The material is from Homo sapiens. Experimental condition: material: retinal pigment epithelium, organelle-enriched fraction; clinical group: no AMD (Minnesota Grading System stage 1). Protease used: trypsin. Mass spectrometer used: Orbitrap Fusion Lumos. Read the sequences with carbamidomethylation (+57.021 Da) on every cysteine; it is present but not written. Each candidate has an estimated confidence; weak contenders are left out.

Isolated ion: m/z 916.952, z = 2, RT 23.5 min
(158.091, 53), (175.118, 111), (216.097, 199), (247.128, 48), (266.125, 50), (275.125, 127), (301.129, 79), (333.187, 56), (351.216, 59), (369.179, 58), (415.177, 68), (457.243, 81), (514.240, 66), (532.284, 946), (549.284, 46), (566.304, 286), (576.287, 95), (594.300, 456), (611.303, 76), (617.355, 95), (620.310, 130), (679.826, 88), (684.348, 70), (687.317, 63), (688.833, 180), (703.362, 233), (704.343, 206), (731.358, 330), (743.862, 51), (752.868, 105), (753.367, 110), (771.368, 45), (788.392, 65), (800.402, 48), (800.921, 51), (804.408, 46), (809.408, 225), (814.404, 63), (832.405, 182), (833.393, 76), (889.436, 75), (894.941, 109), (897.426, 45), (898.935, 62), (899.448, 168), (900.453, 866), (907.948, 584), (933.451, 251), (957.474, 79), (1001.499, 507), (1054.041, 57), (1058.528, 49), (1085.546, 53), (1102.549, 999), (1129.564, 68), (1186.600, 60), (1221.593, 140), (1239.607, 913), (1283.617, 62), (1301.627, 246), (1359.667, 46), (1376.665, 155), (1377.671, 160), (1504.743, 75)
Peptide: SQLGAHHTTPVGDGAAGTR
P(correct): 99%
Mods: none | Chemical formula: C75H121N27O27 | Monoisotopic mass: 1831.8925 Da | Explained intensity: 86% | Taxon: Homo sapiens | Measured neutral mass: 1831.889 Da | Order not fixed by the main ion series: S1-Q2, G4-A5, P10-V11, G17-T18
Assignments: y1-NH3 at 158.091 | y1 at 175.118 | b2 at 216.097 | int(HH-CO) at 247.128 | int(GAH) at 266.125 | int(HH) at 275.125 | y3 at 333.187 | b4-NH3 at 369.179 | b5 at 457.243 | y6 at 532.284 | a6 at 566.304 | b6-H2O at 576.287 | b6 at 594.300 | y13-H2O^2 at 611.303 | y13^2 at 620.310 | b14^2 at 679.826 | y14^2 at 688.833 | a7 at 703.362 | y8 at 704.343 | b7 at 731.358 | y16-H2O^2 at 743.862 | y16^2 at 752.868 | y16^2 13C at 753.367 | y17-H2O^2 at 800.402 | a8 at 804.408 | y17^2 at 809.408 | b8-H2O at 814.404 | b8 at 832.405 | y10 at 900.453 | parent-H2O^2 at 907.948 | b9 at 933.451 | y11 at 1001.499 | y12 at 1102.549 | b11 at 1129.564 | b12 at 1186.600 | y13-H2O at 1221.593 | y13 at 1239.607 | b13-H2O at 1283.617 | b13 at 1301.627 | y14 at 1376.665 | y14 13C at 1377.671 | y16 at 1504.743